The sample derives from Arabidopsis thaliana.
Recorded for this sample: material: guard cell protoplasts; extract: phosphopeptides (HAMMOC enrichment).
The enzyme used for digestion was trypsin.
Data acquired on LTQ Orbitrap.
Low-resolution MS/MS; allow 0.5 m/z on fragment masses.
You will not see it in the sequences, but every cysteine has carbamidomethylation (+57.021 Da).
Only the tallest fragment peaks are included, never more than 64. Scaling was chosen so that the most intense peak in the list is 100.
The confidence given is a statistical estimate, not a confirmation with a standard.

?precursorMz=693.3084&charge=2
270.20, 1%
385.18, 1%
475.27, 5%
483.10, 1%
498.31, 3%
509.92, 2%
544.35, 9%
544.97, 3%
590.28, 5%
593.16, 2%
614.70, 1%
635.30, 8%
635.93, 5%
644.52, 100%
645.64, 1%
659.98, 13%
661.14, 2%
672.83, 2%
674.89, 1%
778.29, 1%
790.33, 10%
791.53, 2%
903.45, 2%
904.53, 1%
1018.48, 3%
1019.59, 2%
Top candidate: SLS(+79.97)DISLDYHR, probability 0.98
Mods: phosphorylation on S3 | Formula: C56H89N16O23P | Calculated mass: 1384.6024 Da | Share of listed intensity explained: 80% | Backbone bonds with an ion: 6 of 10 | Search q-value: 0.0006 | Observed mass: 1384.602 Da
Ion assignments: 475.27 [y3] | 590.28 [y4] | 790.33 [y6] | 903.45 [y7] | 1018.48 [y8] | 509.92 [y8^2] | 593.16 [y9^2] | 483.10 [b4] | 544.35 [y9-H3PO4^2] | 270.20 [b3-H3PO4] | 385.18 [b4-H3PO4] | 498.31 [b5-H3PO4] | 778.29 [b7-H2O] | 644.52 [precursor-H3PO4^2] | 904.53 [y7 13C] | 1019.59 [y8 13C]